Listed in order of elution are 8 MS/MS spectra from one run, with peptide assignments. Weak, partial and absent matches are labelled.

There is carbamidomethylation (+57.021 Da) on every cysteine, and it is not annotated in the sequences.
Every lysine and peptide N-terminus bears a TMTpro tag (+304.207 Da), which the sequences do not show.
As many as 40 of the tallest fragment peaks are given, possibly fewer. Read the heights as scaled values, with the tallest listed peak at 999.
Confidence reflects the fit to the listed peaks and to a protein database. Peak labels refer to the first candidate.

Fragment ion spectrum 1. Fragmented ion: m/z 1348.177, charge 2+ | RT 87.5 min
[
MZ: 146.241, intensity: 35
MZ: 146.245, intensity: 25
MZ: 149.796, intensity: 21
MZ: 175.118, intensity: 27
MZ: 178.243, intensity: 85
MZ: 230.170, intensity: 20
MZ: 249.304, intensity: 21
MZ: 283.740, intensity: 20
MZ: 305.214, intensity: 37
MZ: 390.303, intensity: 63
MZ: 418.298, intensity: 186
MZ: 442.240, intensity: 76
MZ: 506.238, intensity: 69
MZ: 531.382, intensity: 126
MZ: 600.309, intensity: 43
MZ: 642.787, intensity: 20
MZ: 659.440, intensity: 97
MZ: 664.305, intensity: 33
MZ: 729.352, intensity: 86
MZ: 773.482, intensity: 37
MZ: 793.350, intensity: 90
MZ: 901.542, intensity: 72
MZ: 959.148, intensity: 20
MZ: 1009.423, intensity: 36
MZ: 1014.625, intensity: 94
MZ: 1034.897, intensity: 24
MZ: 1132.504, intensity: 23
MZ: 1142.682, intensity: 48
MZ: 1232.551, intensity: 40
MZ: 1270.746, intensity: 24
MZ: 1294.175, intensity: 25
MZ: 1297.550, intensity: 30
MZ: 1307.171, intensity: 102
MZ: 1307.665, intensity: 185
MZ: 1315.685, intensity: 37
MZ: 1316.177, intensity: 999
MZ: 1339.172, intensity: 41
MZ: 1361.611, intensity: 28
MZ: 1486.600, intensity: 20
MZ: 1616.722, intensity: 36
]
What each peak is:
| m/z | ion |
|---|---|
| 175.118 | y1 +R |
| 506.238 | y4 +PSM[Oxidation] |
| 664.305 | y6 +GT |
| 793.350 | y7 +E |
| 1009.423 | y9 +TD |
| 418.298 | b1 +L |
| 531.382 | b2 +L |
| 659.440 | b3 +Q |
| 773.482 | b4 +N |
| 901.542 | b5 +Q |
| 1014.625 | b6 +I |
| 1142.682 | b7 +Q |
| 1270.746 | b8 +Q |
| 442.240 | y4-64 |
| 600.309 | y6-64 |
| 729.352 | y7-64 |
| 1232.551 | y11-64 |
| 1616.722 | y14-64 |
| 390.303 | a1 |
| 1339.172 | prec-17(2+) |
| 305.214 | intact tag |
Best candidate: LLQNQIQQQTWTDEGTPSM[Oxidation]R selected as M+1, probability 0.98
Mods: oxidation on M19
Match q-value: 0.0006
Stretches of unproven order: Q9-W11, T12-D13, G15-T16, P17-M19

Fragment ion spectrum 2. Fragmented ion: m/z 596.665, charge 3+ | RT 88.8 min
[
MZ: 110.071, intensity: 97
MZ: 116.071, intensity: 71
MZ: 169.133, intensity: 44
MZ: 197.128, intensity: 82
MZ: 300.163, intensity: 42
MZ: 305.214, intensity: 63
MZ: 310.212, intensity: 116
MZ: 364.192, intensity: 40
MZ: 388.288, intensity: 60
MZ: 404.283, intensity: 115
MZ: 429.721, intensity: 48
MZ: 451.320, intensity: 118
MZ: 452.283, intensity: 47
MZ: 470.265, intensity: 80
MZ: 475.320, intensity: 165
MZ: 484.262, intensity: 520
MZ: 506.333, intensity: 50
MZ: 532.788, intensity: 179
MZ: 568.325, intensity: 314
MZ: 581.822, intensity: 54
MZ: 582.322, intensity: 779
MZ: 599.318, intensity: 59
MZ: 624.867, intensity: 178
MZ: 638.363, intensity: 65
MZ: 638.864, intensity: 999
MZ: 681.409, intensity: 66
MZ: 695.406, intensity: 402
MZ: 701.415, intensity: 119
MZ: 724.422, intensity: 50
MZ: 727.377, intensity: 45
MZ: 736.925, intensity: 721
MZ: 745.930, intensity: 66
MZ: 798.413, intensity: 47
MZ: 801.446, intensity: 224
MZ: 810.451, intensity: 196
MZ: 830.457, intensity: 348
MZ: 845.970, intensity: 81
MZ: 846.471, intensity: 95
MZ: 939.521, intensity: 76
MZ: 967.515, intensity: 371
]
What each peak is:
| m/z | ion |
|---|---|
| 451.320 | y1 +K |
| 452.283 | b1 +F |
| 599.318 | b2 +M[Oxidation] |
| 727.377 | b3 +Q |
| 798.413 | b4 +A |
| 305.214 | intact tag |
Best candidate: FM[Oxidation]QASE[Dehydrated]DLLK, probability 0.15; FM[Oxidation]QASED[Dehydrated]LLK, probability 0.10; FM[Oxidation]QAS[Dehydrated]EDLLK, probability 0.10
Same sequence; the site is what is uncertain.

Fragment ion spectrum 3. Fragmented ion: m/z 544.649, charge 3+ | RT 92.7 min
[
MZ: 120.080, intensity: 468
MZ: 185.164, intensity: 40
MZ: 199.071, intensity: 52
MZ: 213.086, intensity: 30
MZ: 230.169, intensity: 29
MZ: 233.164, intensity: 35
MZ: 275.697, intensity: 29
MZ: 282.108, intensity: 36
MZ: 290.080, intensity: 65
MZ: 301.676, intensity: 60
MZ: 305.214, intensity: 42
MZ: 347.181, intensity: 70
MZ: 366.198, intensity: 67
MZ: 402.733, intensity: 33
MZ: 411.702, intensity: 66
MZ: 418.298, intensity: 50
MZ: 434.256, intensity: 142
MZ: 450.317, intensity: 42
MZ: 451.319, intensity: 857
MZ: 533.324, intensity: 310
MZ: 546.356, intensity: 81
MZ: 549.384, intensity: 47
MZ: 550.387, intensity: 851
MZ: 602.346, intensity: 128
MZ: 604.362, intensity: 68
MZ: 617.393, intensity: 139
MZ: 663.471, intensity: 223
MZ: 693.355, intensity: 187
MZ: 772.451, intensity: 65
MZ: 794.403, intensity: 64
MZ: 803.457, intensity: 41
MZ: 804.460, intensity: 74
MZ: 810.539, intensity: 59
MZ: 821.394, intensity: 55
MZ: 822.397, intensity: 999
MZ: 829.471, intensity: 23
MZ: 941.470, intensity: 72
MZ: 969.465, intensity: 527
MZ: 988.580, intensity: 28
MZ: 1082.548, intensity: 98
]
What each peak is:
| m/z | ion |
|---|---|
| 451.319 | y1 +K |
| 550.387 | y2 +V |
| 275.697 | y2(2+) |
| 663.471 | y3 +L |
| 810.539 | y4 +F |
| 434.256 | b1 +E |
| 533.324 | b2 +V |
| 693.355 | b3 +C |
| 822.397 | b4 +E |
| 969.465 | b5 +F |
| 1082.548 | b6 +L |
| 794.403 | a4 |
| 941.470 | a5 |
| 290.080 | int CE |
| 120.080 | Imm-F |
| 305.214 | intact tag |
Best candidate: EVCEFLVK, probability 0.99
Mods: only the fixed ones
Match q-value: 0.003
Stretches of unproven order: none

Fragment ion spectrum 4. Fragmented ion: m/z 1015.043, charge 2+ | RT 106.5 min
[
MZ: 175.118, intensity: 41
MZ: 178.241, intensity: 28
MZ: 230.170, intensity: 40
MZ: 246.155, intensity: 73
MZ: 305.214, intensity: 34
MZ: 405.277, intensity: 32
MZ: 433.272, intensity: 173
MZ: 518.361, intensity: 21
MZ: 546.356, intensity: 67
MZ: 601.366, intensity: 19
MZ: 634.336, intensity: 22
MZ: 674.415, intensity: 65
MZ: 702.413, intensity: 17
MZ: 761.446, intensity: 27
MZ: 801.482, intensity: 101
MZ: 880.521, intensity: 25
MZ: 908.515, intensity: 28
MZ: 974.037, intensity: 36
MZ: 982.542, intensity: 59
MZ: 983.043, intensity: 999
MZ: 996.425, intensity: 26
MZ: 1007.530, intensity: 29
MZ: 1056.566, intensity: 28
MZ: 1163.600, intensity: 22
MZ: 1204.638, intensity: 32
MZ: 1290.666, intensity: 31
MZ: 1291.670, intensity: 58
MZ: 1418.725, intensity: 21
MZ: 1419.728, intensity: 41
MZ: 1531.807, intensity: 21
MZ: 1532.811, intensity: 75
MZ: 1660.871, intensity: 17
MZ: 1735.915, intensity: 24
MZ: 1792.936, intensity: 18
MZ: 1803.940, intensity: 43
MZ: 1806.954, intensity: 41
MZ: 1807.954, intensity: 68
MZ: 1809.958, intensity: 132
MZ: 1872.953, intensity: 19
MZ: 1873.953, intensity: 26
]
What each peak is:
| m/z | ion |
|---|---|
| 175.118 | y1 +R |
| 246.155 | y2 +A |
| 601.366 | y5 +LLE |
| 702.413 | y6 +T |
| 801.482 | y7 +V |
| 433.272 | b1 +Q |
| 546.356 | b2 +L |
| 674.415 | b3 +Q |
| 761.446 | b4 +S |
| 908.515 | b5 +F |
| 1056.566 | y10-64 |
| 1290.666 | y12-64 |
| 1418.725 | y13-64 |
| 1531.807 | y14-64 |
| 1163.600 | b8-64 |
| 405.277 | a1 |
| 518.361 | a2 |
| 880.521 | a5 |
| 982.542 | prec-64(2+) |
| 305.214 | intact tag |
| 983.043 | prec-64(2+) M+1 |
| 1291.670 | y12-64 M+1 |
| 1419.728 | y13-64 M+1 |
| 1532.811 | y14-64 M+1 |
Best candidate: QLQSFGM[Oxidation]DVTLLEAR selected as M+1, probability 0.99
Mods: oxidation on M7
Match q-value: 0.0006
Stretches of unproven order: G6-D8, L11-E13

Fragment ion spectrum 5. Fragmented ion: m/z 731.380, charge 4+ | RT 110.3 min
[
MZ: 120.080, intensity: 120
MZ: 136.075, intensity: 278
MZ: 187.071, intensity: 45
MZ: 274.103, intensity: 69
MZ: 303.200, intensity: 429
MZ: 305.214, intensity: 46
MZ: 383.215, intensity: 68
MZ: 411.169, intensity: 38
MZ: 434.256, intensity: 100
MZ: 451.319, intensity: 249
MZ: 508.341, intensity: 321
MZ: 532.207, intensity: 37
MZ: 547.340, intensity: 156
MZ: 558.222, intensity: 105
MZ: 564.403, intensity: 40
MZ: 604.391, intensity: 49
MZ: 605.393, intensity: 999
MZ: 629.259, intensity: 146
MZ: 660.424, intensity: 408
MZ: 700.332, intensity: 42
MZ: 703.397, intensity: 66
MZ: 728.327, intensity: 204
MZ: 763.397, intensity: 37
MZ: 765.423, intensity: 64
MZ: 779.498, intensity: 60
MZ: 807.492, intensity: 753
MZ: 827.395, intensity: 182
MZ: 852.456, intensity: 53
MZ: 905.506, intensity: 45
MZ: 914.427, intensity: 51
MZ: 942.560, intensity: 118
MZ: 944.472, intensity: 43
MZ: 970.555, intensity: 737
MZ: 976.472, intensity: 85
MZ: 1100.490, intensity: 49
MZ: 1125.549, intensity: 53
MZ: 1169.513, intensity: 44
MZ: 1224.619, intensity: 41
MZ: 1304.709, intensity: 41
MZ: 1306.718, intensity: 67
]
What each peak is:
| m/z | ion |
|---|---|
| 451.319 | y1 +K |
| 508.341 | y2 +G |
| 605.393 | y3 +P |
| 303.200 | y3(2+) |
| 765.423 | y4 +C |
| 383.215 | y4(2+) |
| 852.456 | y5 +S |
| 1125.549 | y8 +SGE |
| 1224.619 | y9 +V |
| 976.472 | y16(2+) |
| 434.256 | b1 +E |
| 547.340 | b2 +L |
| 660.424 | b3 +L |
| 807.492 | b4 +F |
| 970.555 | b5 +Y |
| 827.395 | y13-17(2+) |
| 944.472 | y16-64(2+) |
| 779.498 | a4 |
| 942.560 | a5 |
| 187.071 | int GE |
| 274.103 | int SGE |
| 532.207 | int PSM[Oxidation]EA |
| 558.222 | int PPSM[Oxidation]E |
| 629.259 | int PPSM[Oxidation]EA |
| 120.080 | Imm-F |
| 136.075 | Imm-Y |
| 305.214 | intact tag |
Best candidate: ELLFYPPSM[Oxidation]EAVVSGESCPGK selected as M+1, probability 0.95
Mods: oxidation on M9
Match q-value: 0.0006
Stretches of unproven order: P6-V12, S14-E16

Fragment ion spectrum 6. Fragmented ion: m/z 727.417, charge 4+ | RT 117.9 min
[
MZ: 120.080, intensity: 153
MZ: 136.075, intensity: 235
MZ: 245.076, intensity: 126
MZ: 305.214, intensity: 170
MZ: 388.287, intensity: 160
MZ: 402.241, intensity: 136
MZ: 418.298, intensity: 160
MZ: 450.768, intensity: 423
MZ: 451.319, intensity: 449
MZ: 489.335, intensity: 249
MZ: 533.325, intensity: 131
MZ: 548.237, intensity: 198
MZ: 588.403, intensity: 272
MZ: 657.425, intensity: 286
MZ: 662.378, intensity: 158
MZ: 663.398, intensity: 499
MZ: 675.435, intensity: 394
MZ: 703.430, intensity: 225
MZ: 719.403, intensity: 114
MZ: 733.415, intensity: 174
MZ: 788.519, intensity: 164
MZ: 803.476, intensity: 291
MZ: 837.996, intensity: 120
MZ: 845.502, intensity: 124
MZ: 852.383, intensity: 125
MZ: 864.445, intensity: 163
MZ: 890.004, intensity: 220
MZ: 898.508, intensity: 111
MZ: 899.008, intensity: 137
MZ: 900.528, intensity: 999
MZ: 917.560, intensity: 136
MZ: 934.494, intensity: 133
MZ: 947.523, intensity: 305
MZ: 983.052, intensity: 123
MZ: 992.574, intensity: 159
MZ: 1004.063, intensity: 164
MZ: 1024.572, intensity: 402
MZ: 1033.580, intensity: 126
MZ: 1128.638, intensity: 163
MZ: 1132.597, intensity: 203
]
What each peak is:
| m/z | ion |
|---|---|
| 803.476 | y7 |
| 402.241 | y7(2+) |
| 900.528 | y8 +P |
| 450.768 | y8(2+) |
| 1128.638 | y10 +DL |
| 837.996 | y12(2+) +NK |
| 418.298 | b1 +I |
| 489.335 | b2 +A |
| 588.403 | b3 +V |
| 675.435 | b4 +S |
| 788.519 | b5 +I |
| 917.560 | b6 +E |
| 890.004 | b11(2+) |
| 947.523 | b12(2+) +D |
| 1004.063 | b13(2+) +L |
| 657.425 | b4-18 |
| 245.076 | int ED |
| 662.378 | int NKD |
| 733.415 | int ANKD |
| 136.075 | Imm-Y |
| 305.214 | intact tag |
Best candidate: IAVSIEDEANKDLPPAALLYR, probability 0.99
Mods: only the fixed ones
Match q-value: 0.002
Stretches of unproven order: D7-A9, N10-K11, P15-R21

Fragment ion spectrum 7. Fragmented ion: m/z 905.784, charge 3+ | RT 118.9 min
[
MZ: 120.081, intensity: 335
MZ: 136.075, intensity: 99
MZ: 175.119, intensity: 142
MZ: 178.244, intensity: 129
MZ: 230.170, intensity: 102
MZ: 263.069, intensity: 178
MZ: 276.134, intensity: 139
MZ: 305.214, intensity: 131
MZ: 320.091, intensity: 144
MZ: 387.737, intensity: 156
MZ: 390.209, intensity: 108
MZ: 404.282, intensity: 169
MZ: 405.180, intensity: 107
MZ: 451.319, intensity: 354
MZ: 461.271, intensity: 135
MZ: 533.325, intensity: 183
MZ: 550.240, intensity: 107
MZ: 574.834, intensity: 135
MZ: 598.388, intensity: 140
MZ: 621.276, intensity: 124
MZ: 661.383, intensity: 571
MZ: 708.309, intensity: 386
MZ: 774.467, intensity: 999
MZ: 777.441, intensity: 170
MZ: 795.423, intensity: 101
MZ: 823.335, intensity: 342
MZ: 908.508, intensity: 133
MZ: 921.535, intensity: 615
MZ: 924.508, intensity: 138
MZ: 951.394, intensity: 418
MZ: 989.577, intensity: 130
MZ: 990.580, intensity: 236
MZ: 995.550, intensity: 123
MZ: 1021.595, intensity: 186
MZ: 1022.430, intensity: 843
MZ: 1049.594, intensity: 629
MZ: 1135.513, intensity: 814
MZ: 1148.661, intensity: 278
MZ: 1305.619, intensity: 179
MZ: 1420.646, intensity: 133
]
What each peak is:
| m/z | ion |
|---|---|
| 175.119 | y1 +R |
| 390.209 | y3 +SQ |
| 550.240 | y4 +C |
| 621.276 | y5 +A |
| 708.309 | y6 +S |
| 823.335 | y7 +D |
| 951.394 | y8 +Q |
| 1022.430 | y9 +A |
| 1135.513 | y10 +L |
| 1305.619 | y12 +GI |
| 1420.646 | y13 +N[Deamidated] |
| 404.282 | b1 +V |
| 533.325 | b2 +E |
| 661.383 | b3 +Q |
| 774.467 | b4 +L |
| 921.535 | b5 +F |
| 1049.594 | b6 +Q |
| 1148.661 | b7 +V |
| 1021.595 | a6 |
| 263.069 | int M[Oxidation]N[Deamidated] |
| 276.134 | int FQ |
| 320.091 | int M[Oxidation]N[Deamidated]G |
| 120.081 | Imm-F |
| 305.214 | intact tag |
Best candidate: VEQLFQVM[Oxidation]N[Deamidated]GILAQDSACSQR, probability 0.90
Mods: oxidation on M8 and deamidation on N9
Stretches of unproven order: G10-I11, S19-Q20

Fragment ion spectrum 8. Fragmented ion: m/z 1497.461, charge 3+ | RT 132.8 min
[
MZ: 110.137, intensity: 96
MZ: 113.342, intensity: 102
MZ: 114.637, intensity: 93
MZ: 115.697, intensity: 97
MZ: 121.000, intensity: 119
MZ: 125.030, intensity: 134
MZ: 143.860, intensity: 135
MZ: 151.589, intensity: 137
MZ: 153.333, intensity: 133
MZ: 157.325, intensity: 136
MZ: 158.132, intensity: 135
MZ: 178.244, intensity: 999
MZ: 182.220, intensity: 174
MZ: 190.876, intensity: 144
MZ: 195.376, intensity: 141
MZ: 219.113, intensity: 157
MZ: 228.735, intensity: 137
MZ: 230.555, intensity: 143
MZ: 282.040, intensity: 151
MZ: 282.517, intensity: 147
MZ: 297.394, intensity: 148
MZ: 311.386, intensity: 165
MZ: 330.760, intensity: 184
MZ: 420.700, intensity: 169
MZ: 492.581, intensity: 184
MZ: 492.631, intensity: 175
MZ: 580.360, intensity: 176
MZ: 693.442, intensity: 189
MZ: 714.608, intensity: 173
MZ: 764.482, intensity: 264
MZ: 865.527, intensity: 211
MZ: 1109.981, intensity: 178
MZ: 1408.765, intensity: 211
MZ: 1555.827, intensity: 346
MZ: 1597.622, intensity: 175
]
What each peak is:
| m/z | ion |
|---|---|
| 580.360 | y2 +EK |
| 693.442 | y3 +L |
| 764.482 | y4 +A |
| 865.527 | y5 +T |
| 1408.765 | b10 |
| 1555.827 | b11 +F |
Best candidate: SLEGNLETFLFPGTENQELVSSLQENLESLTALEK selected as M+2, probability 0.60

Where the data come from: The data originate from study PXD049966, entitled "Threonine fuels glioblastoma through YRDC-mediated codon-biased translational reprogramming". Material from Homo sapiens was analysed. Cell pellets lysed in NP-40 buffer with protease and phosphatase inhibitors; 50 µg protein trypsin-digested, TMTpro labelled, fractionated, and analysed on an Orbitrap Fusion Lumos with MS2 acquisition. Recorded for this sample: strain: GSC456; material: glioblastoma stem cells; health: glioblastoma; fraction: 04. Cleavage enzyme: trypsin. Acquisition details: instrument Orbitrap Fusion Lumos, fragmentation HCD.